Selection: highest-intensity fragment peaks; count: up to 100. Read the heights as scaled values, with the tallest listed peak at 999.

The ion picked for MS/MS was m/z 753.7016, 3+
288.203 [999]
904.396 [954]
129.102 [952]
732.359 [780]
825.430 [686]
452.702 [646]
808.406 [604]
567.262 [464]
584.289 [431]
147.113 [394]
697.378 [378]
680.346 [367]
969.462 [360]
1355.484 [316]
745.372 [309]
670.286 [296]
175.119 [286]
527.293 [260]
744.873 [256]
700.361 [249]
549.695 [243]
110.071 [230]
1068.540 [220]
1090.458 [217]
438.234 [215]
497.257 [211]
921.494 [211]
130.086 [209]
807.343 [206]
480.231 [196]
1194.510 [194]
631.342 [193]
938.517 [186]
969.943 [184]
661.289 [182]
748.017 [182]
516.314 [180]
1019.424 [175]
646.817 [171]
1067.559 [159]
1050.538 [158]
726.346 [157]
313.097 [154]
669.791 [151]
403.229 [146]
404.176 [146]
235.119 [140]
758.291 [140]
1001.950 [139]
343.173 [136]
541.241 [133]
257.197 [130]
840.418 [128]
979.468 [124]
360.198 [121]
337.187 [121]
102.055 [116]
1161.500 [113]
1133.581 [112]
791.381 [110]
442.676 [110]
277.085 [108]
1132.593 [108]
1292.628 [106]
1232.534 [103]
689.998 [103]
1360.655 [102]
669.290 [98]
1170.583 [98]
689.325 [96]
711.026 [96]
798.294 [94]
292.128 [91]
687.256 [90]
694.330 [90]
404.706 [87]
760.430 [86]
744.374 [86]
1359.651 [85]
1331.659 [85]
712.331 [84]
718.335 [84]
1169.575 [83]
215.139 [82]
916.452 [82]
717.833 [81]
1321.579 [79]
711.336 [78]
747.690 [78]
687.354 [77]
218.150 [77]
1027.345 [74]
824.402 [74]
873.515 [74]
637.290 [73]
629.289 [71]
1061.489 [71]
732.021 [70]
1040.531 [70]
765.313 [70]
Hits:
- KKMEGDLNEM[Oxidation]EIQLSHANR	95%
Formula: C92H155N29O33S2
Calculated monoisotopic mass: 2258.0784 Da
Explained intensity: 35%
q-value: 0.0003
Observed mass: 2258.083 Da
Stretches of unproven order: M3-D6, L7-N8, E9-M10, A17-N18
Fragment matches: {"102.055": "imm. E", "110.071": "imm. H", "129.102": "b2(2+)", "175.119": "y1", "257.197": "b2", "343.173": "y3-NH3", "360.198": "y3", "404.706": "y7-NH3(2+)", "480.231": "y4-NH3", "497.257": "y4", "567.262": "y5-NH3", "584.289": "y5", "661.289": "b11(2+)", "680.346": "y6-NH3", "689.325": "b6", "697.378": "y6", "717.833": "b12(2+)", "718.335": "b12(2+)+i", "747.690": "parent-H2O(3+)", "748.017": "parent-NH3(3+)", "808.406": "y7-NH3", "825.430": "y7", "916.452": "b8", "921.494": "y8-NH3", "938.517": "y8", "1001.950": "y17(2+)", "1050.538": "y9-NH3", "1067.559": "y9", "1321.579": "b11"}

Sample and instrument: This one is from Homo sapiens. Conditions of this sample: material: right atrium biopsy; clinical group: mitral valve regurgitation; fraction: 7. The proteins underwent trypsin digestion. Acquired on Q Exactive with HCD.